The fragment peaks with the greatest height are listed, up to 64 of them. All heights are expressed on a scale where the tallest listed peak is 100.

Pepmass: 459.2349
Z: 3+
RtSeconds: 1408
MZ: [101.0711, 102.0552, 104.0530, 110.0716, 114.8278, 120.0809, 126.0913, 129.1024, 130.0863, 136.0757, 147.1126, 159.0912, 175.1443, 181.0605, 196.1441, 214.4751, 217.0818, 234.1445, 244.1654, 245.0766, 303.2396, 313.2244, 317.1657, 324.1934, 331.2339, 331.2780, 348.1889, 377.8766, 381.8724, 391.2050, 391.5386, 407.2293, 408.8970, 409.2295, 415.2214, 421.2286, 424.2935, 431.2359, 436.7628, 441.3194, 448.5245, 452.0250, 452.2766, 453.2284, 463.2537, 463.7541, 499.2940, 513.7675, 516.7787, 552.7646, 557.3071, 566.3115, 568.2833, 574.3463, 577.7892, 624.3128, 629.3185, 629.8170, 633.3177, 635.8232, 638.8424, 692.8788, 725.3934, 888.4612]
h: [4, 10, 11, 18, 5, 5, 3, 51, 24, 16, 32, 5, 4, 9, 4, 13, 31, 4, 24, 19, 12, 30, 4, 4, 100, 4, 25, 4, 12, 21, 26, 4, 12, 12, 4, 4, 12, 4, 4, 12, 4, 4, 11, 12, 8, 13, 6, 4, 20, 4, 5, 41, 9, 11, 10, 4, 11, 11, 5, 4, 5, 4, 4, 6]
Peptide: DEVDRKPEYPK
Est. probability: 99%
PTMs: none | Molecular formula: C60H94N16O21 | Calculated monoisotopic mass: 1374.6779 Da | Error: +3.6 ppm | Explained intensity: 37% | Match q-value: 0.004 | Observed mass: 1374.683 Da
Matched peaks: 147.1126 y1, 244.1654 y2, 407.2293 y3, 633.3177 y5, 317.1657 y5^2, 516.7787 y8^2, 566.3115 y9^2, 377.8766 y9^3, 245.0766 b2, 129.1024 y1-H2O, 130.0863 y1-NH3, 557.3071 y9-H2O^2, 217.0818 a2, 453.2284 precursor-H2O^3, 102.0552 immonium E, 136.0757 immonium Y

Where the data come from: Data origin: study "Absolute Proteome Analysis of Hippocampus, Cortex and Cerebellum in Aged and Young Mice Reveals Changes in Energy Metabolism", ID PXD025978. The sample is from Mus musculus. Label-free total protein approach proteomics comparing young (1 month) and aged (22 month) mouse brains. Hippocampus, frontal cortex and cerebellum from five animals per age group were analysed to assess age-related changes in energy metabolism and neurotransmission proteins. The peptides result from digestion with trypsin. How were the spectra acquired? On Q Exactive HF, using HCD.